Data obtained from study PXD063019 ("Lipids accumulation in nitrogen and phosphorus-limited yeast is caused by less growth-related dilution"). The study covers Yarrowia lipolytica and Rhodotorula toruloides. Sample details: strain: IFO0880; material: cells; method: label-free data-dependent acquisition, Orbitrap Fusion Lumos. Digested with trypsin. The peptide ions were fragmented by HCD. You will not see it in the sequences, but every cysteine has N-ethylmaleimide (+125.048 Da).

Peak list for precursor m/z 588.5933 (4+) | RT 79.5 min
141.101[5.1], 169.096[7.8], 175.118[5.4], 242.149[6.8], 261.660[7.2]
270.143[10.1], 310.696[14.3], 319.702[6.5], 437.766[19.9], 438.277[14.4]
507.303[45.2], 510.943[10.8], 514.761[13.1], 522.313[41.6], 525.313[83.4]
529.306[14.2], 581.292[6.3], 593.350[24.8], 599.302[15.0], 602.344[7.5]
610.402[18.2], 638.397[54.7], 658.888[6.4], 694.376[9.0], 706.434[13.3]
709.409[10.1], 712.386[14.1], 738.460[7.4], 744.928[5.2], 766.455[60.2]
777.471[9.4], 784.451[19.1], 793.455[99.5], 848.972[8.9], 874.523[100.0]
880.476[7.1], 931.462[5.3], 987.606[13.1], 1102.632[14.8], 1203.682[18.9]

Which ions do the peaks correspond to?
y1 +R (175.118), y4 +PIH (522.313), y4^2 (261.660), y5 +A (593.350), y6 +L (706.434), y7 +A (777.471), y8 +P (874.523), y8^2 (437.766), y9 +L (987.606), y10 +D (1102.632), y11 +T (1203.682), y11^2 (602.344), y12^2 +L (658.888), y13^2 +T (709.409), y14^2 +A (744.928), y15^2 +P (793.455), y15^3 (529.306), b4 (438.277), b5 +S (525.313), b6 +I (638.397), b6^2 (319.702), b7 +Q (766.455), y15-H2O^2 (784.451), y16-NH3^2 (848.972), b5-H2O (507.303), b6-H2O^2 (310.696), a6 (610.402), a7 (738.460), internal AP-CO (141.101), internal AP (169.096), internal IQ (242.149), internal PAT (270.143), internal PATLTD (599.302)

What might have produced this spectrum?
{"RAPLSIQPATLTDLPALAPIHR": "99%"}